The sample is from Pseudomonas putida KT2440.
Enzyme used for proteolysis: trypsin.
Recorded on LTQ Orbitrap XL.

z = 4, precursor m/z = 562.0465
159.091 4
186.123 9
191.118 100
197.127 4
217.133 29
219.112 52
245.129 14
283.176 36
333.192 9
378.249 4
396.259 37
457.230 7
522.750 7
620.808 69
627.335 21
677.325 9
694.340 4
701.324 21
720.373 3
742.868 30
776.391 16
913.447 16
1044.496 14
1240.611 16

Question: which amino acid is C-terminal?
Lysine, i.e. K.

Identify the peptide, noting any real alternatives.
AFFPGKLPFPVMHVDTQWK (confidence 99%)

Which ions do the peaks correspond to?
- 333.192: y(2)
- 677.325: y(5)
- 776.391: y(6)
- 913.447: y(7)
- 457.230: y(7)^2
- 1044.496: y(8)
- 522.750: y(8)^2
- 1240.611: y(10)
- 620.808: y(10)^2
- 694.340: y(11)^2
- 742.868: y(12)^2
- 627.335: y(16)^3
- 219.112: b(2)
- 191.118: a(2)
- 186.123: int. GK
- 197.127: int. PV
- 217.133: int. FP-28
- 245.129: int. FP
- 283.176: int. PGK
- 396.259: int. PGKL
- 159.091: immonium W

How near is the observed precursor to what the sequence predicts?
Error +0.7 ppm vs. calculated m/z 562.0461.

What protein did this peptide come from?
Sulfate adenylyltransferase subunit 2 (cysD, Q88NA9), residues 49 to 67.

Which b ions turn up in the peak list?
b2.

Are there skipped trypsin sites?
Yes: after K6 (1 in all).